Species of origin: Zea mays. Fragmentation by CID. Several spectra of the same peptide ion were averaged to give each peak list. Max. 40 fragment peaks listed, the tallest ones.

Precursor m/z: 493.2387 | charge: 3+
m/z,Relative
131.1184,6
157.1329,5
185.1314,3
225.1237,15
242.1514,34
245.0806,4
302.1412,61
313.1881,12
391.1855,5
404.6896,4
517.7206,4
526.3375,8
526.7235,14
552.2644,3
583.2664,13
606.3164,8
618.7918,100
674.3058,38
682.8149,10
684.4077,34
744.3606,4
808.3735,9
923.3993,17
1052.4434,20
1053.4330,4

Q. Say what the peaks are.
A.
391.1855  y3 +KED
606.3164  y5 +SK
808.3735  y7 +SD
404.6896  y7++
923.3993  y8 +D
1052.4434  y9 +E
526.7235  y9++
583.2664  y10++ +L
618.7918  y11++ +A
682.8149  y12++ +Q
242.1514  b2 +LQ
313.1881  b3 +A
245.0806  y2-H2O
517.7206  y9-H2O++
674.3058  y12-NH3++
225.1237  b2-NH3
157.1329  int. AL-CO
185.1314  int. AL
1053.4330  y9 M+1

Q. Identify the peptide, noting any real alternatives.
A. LQALEDSDSKKED (confidence 99%)

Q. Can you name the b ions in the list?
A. b2 and b3.

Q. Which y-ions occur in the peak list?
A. y3, y5, y7, y8, y9, y10, y11 and y12.

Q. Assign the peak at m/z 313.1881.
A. The m/z 313.1881 peak is b3, meaning the first 3 residues (LQA), charge 1+.